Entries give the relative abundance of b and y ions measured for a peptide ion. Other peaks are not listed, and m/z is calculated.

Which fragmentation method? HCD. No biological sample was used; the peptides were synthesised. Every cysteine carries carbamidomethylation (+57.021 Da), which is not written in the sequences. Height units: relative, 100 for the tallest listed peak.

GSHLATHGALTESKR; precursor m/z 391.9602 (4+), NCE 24
195.627,100 <y3²⁺>
431.243,57 <y8²⁺>
474.260,50 <y13³⁺>
390.246,46 <y3>
428.574,40 <y12³⁺>
392.532,39 <b12³⁺>
416.707,36 <b9²⁺>
333.517,30 <y9³⁺>
519.289,26 <y4>
473.249,24 <b10²⁺>
390.879,23 <y11³⁺>
620.336,22 <y5>
282.120,21 <b3>
367.214,19 <y6²⁺>
381.188,17 <b8²⁺>
175.119,16 <y1>
466.241,16 <b5>
499.773,15 <y9²⁺>
352.677,15 <b7²⁺>
523.773,14 <b11²⁺>
588.294,12 <b12²⁺>
303.214,11 <y2>
567.289,10 <b6>
395.204,10 <b4>
550.296,10 <y10²⁺>
585.815,9 <y11²⁺>
310.672,9 <y5²⁺>
402.732,7 <y7²⁺>
145.061,7 <b2>
832.406,6 <b9>
733.420,5 <y6>
945.490,3 <b10>
503.271,3 <y14³⁺>

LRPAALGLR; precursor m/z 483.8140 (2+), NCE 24
697.436,100 <y7>
270.192,45 <b2>
792.509,19 <b8>
175.119,18 <y1>
349.221,10 <y7²⁺>
679.425,8 <b7>
622.404,5 <b6>
458.309,2 <y4>
509.319,2 <b5>
345.224,2 <y3>

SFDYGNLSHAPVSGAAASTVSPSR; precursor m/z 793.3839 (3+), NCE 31
733.384,100 <y7>
804.421,60 <y8>
446.236,58 <y4>
545.304,47 <y5>
646.352,45 <y6>
875.458,44 <y9>
350.135,39 <b3>
235.108,34 <b2>
1090.549,28 <y12>
1286.670,22 <y14>
1092.474,22 <b10>
359.204,20 <y3>
1072.522,19 <y22²⁺>
752.347,18 <b15²⁺>
175.119,16 <y1>
1003.517,16 <y11>
716.828,13 <b14²⁺>
1288.596,13 <b12>
933.477,13 <y20²⁺>

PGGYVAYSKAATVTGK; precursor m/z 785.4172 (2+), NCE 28
1096.600,100 <y11>
375.166,91 <b4>
1025.563,71 <y10>
474.235,71 <b5>
305.182,55 <y3>
862.499,52 <y9>
545.272,48 <b6>
1195.668,42 <y12>
736.891,31 <y15²⁺>
212.103,28 <b3>
204.134,27 <y2>
647.372,24 <y7>
775.467,19 <y8>
1265.652,15 <b13>
505.298,14 <y5>
576.335,13 <y6>
404.250,13 <y4>
1065.536,12 <b11>
679.869,12 <y13²⁺>
147.113,12 <y1>
923.462,10 <b9>
795.367,9 <b8>
598.338,8 <y12²⁺>
1366.700,8 <b14>
548.803,8 <y11²⁺>
994.499,8 <b10>
155.081,7 <b2>
1166.584,7 <b12>
1472.774,5 <y15>
712.364,4 <b15²⁺>
683.854,3 <b14²⁺>
513.285,3 <y10²⁺>
1415.753,2 <y14>
1423.722,2 <b15>
583.796,2 <b12²⁺>

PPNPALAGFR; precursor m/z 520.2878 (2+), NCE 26
471.761,100 <y9²⁺>
731.420,74 <y7>
942.516,31 <y9>
845.463,27 <y8>
309.156,25 <b3>
366.214,15 <y7²⁺>
423.235,14 <y8²⁺>
450.246,13 <y4>
563.330,9 <y5>
406.208,9 <b4>
195.113,7 <b2>
379.209,7 <y3>
865.457,6 <b9>
175.119,5 <y1>
634.367,5 <y6>
590.330,2 <b6>

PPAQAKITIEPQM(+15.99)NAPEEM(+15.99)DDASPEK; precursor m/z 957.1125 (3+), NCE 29
1263.505,100 <y11>
1049.599,75 <b10>
910.869,46 <y16²⁺>
803.917,44 <b15²⁺>
373.208,43 <y3>
632.256,32 <y11²⁺>
768.398,18 <b14²⁺>
920.556,14 <b9>
531.277,13 <y5>
1334.542,13 <y12>
460.240,13 <y4>
637.859,12 <b12²⁺>
1448.585,12 <y13>
593.341,12 <b6>
711.376,11 <b13²⁺>
706.425,10 <b7>
525.303,9 <b10²⁺>
465.246,8 <b5>
646.304,8 <y6>
1037.409,8 <y9>
573.830,7 <b11²⁺>
147.113,7 <y1>
807.472,7 <b8>
1274.710,7 <b12>
394.208,6 <b4>
667.774,6 <y12²⁺>
908.367,5 <y8>
1595.620,5 <y14>
761.331,4 <y7>
266.150,4 <b3>
1166.452,3 <y10>
1249.065,3 <b23²⁺>
1606.826,3 <b15>
798.314,3 <y14²⁺>
916.964,3 <b17²⁺>
981.485,2 <b18²⁺>
460.782,2 <b9²⁺>
1820.731,2 <y16>
195.113,2 <b2>
1421.746,2 <b13>
276.155,2 <y2>

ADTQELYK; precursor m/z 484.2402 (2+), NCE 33
147.113,100 <y1>
781.409,81 <y6>
187.071,58 <b2>
552.303,48 <y4>
680.361,38 <y5>
896.436,38 <y7>
310.176,38 <y2>
423.260,20 <y3>
288.119,8 <b3>